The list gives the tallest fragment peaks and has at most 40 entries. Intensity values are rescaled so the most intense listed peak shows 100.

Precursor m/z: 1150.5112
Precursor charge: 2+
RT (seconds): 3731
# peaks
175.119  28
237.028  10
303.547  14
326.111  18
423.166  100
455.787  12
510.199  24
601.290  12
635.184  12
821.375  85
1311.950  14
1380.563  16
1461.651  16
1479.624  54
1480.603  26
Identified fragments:
m/z 175.12: y1+
m/z 326.11: y2+
m/z 423.17: y3+
m/z 510.20: y4+
m/z 821.38: y7+
m/z 1380.56: b13+
m/z 1461.65: b14-H2O+
m/z 1479.62: b14+
Suggested sequence: HFSGLSGTYDEDAVPTLSPC[Trioxidation]R (toss-up)
Neutral mass: 2299.008 Da

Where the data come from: Organism: Bos taurus. Sample details: strain: German Holstein; material: kidney cortex and medulla; medium: total mixed ration, 15% crude protein. Digestion of the proteins employed trypsin. Measurements were performed with Q Exactive HF as the instrument.